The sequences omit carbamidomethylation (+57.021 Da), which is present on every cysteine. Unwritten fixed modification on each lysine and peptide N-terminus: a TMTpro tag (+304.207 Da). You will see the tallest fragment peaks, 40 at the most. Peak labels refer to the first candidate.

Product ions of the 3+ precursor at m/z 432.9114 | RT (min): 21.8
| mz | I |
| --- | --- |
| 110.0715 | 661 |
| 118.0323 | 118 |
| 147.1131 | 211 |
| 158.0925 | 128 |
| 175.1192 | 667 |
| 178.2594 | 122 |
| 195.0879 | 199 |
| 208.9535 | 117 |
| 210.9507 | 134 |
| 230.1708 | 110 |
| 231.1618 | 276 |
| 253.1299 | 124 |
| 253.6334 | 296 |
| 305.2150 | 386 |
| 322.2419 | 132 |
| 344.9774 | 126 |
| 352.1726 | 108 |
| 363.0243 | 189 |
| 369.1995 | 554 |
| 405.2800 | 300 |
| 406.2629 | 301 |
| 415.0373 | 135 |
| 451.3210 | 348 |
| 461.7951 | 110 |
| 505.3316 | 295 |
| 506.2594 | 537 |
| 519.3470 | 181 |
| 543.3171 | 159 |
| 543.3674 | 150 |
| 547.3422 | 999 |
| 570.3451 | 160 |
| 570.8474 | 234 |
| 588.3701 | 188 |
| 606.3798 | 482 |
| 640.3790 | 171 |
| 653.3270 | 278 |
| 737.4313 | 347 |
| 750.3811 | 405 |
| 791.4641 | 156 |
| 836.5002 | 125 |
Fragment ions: 175.12 y_1; 369.20 y_3; 506.26 y_4; 253.63 y_4(2+); 653.33 y_5; 750.38 y_6; 547.34 b_2; 791.46 b_4; 158.09 y_1-NH3; 352.17 y_3-NH3; 406.26 a_1; 519.35 a_2; 195.09 internal HG; 110.07 immonium H; 305.22 tag ion
Assignment: ELPFHGHR - confident, 99%
PTMs: only the fixed ones
Chemical formula: C53[13C]7H90N16[15N]2O14
Precursor error: +4.9 ppm
Cleavages seen: 5 of 7
From protein: Haloacid dehalogenase-like hydrolase domain-containing 5 (Hdhd5, Q91WM2)
Organism: Mus musculus
Order not shown by the fragments: E1-L2, G6-H7

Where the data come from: Sample from Mus musculus. Sample conditions: material: heart. The digesting enzyme was trypsin. Measured on Orbitrap Fusion Lumos (HCD).